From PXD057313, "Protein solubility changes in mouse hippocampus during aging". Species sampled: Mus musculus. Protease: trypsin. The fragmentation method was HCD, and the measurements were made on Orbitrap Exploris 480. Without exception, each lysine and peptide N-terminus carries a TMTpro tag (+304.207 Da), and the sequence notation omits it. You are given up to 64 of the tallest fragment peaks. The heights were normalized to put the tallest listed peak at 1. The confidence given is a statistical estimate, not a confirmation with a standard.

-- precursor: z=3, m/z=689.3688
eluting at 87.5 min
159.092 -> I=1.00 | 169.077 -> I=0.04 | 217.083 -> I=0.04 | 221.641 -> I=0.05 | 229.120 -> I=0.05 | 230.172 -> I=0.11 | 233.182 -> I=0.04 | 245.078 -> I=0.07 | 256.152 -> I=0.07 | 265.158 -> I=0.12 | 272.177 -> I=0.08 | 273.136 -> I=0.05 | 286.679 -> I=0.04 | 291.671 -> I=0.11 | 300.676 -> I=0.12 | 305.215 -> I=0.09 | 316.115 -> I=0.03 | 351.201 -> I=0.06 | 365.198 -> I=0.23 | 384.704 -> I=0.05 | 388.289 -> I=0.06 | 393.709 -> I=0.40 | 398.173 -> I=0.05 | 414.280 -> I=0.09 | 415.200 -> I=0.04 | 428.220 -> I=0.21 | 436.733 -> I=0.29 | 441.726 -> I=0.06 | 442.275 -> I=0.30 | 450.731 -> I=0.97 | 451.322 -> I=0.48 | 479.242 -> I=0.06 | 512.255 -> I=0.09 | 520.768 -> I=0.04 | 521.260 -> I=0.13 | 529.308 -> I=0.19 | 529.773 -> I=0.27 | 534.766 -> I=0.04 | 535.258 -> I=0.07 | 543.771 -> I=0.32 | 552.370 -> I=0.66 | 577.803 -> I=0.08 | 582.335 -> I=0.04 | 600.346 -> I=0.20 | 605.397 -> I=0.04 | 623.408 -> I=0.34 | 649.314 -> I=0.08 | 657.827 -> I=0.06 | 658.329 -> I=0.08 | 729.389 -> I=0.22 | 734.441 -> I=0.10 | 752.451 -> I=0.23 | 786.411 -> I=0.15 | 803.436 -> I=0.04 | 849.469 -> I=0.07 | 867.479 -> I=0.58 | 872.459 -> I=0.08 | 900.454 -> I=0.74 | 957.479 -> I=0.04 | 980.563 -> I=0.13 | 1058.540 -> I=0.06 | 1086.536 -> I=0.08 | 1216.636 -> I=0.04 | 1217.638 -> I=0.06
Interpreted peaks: 159.092 immonium W, 217.083 int DE-28, 221.641 b1^2+, 229.120 int ID, 245.078 int DE, 256.152 b2-18^2+, 265.158 b2^2+, 291.671 b3-18^2+, 300.676 b3^2+, 305.215 intact tag, 316.115 int DEA, 365.198 b4^2+, 384.704 b5-18^2+, 393.709 b5^2+, 414.280 a1, 415.200 int WID, 441.726 b6-18^2+, 442.275 b1, 450.731 b6^2+, 451.322 y1, 529.308 b2, 534.766 b7-18^2+, 535.258 b7-17^2+, 543.771 b7^2+, 552.370 y2, 582.335 b3-18, 600.346 b3, 605.397 y3-18, 623.408 y3, 649.314 b9-17^2+, 657.827 b9^2+, 658.329 b9^2+ isotope, 729.389 b4, 734.441 y4-18, 752.451 y4, 786.411 b5, 849.469 y5-18, 867.479 y5, 872.459 a6, 900.454 b6, 980.563 y6, 1058.540 a7, 1086.536 b7
Assignment: HSAEGNWIDEATK 99%
Molecular formula: C78[13C]14H142N20[15N]4O29; Precursor error: +5.8 ppm; Backbone bonds with an ion: 12 of 12; From protein: Dynein axonemal light chain 1 (Dnal1, Q05A62); Species: Mus musculus; Order not shown by the fragments: none